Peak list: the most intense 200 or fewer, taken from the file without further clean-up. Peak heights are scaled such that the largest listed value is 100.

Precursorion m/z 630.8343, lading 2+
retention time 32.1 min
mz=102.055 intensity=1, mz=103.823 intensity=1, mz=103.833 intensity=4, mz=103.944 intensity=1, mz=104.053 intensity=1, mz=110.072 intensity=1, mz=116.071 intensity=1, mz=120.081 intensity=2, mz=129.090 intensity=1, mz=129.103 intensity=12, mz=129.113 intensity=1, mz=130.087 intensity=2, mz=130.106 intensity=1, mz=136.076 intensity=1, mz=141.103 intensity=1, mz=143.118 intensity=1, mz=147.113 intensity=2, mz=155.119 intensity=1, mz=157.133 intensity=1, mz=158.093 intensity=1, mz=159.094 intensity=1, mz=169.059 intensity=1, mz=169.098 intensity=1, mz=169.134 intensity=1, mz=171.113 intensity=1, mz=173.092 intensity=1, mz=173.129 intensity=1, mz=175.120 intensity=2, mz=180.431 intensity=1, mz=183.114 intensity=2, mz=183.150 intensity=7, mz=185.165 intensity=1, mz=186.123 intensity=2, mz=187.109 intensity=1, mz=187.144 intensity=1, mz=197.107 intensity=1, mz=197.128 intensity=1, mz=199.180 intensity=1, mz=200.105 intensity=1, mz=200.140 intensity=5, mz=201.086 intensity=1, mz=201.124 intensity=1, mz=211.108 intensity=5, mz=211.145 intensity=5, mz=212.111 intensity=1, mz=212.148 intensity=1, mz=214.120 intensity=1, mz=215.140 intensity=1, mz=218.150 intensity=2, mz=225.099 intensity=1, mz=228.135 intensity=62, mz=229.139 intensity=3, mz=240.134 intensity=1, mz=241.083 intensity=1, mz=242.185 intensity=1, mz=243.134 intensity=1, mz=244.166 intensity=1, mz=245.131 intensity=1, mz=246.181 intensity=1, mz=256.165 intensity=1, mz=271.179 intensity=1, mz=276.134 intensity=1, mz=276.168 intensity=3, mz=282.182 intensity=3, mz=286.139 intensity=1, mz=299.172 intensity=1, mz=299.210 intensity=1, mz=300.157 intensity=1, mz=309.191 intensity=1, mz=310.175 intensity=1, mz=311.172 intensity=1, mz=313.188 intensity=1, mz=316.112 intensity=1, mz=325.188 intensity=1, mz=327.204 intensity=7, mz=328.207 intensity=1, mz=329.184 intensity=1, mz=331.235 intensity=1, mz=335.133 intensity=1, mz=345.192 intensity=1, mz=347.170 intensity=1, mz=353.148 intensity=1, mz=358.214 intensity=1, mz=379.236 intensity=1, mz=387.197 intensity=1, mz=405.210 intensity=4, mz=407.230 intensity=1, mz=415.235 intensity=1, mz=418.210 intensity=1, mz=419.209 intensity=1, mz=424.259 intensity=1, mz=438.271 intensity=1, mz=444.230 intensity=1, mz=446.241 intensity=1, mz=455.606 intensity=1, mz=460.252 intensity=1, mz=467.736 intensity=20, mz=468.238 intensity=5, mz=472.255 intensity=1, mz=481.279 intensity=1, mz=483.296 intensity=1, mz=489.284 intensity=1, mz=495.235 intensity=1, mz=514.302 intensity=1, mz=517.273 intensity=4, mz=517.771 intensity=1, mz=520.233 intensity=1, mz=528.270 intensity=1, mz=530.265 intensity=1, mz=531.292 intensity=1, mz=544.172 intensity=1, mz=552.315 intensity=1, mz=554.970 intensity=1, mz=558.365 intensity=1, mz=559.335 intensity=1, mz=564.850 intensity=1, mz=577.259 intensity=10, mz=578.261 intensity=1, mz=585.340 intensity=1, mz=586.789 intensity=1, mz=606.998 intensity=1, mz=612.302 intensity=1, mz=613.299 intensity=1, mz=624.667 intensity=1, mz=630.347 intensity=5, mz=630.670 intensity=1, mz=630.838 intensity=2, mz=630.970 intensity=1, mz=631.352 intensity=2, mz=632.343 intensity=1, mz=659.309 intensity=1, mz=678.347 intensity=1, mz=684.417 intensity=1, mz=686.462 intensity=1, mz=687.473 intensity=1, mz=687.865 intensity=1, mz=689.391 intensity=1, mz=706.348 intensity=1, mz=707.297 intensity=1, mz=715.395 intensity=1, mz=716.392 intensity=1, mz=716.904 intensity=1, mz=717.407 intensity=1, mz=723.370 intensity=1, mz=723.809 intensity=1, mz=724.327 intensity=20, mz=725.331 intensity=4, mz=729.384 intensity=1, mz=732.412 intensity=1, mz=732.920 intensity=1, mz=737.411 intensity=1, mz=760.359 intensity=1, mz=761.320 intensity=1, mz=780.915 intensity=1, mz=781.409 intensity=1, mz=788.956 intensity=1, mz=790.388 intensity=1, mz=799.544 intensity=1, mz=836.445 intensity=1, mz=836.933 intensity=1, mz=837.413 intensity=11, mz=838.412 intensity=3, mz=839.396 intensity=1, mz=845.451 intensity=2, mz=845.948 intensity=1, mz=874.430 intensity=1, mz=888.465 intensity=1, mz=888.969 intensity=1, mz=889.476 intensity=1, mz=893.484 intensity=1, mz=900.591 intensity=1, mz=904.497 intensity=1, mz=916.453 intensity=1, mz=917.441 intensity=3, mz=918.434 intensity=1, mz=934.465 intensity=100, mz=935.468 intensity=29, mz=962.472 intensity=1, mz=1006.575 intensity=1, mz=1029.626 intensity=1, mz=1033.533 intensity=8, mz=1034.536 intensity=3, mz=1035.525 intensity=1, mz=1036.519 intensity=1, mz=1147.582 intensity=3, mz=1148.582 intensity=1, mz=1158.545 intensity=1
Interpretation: INVPLFGDETR [99%]
Mass error: +2.4 ppm
Bond coverage: 10 of 10
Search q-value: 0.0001
Taxon: Methanococcus maripaludis
Neutral mass: 1259.654 Da
Stretches of unproven order: none
Identified fragments: immonium E (102.055), immonium F (120.081), immonium R (129.113), y_1-NH3 (158.093), int VP-CO (169.134), y_1 (175.120), int PL-CO (183.150), int NV-CO (186.123), int VP (197.128), a_2 (200.140), b_2-NH3 (211.108), int PL (211.145), b_2-NH3 iso1 (212.111), int PL iso1 (212.148), int NV (214.120), b_2 (228.135), b_2 iso1 (229.139), y_2 (276.168), a_3 (299.210), b_3-H2O (309.191), b_3-NH3 (310.175), int NVP (311.172), b_3 (327.204), b_3 iso1 (328.207), int PLF (358.214), y_3-H2O (387.197), y_3 (405.210), b_4-NH3 (407.230), int PLFG (415.235), b_4 (424.259), y_8(2+) (467.736), y_8(2+) iso1 (468.238), y_9(2+) (517.273), y_9(2+) iso1 (517.771), y_4 (520.233), int PLFGD (530.265), y_5 (577.259), y_5 iso1 (578.261), parent(2+) (630.838), int PLFGDE (659.309), y_6-NH3 (707.297), y_6 (724.327), y_6 iso1 (725.331), y_7 (837.413), y_7 iso1 (838.412), y_8-H2O (916.453), y_8-NH3 (917.441), y_8 (934.465), y_8 iso1 (935.468), y_9 (1033.533), y_9 iso1 (1034.536), y_10 (1147.582), y_10 iso1 (1148.582)

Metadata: The study covers Nitratidesulfovibrio vulgaris str. Hildenborough and Methanococcus maripaludis S2. Experimental condition: treatment: monoculture; material: whole cells; medium: CCMA medium, anaerobic, 37 °C; time: stationary phase. The digestion used trypsin. Spectra were recorded on Orbitrap Exploris 480 using HCD fragmentation.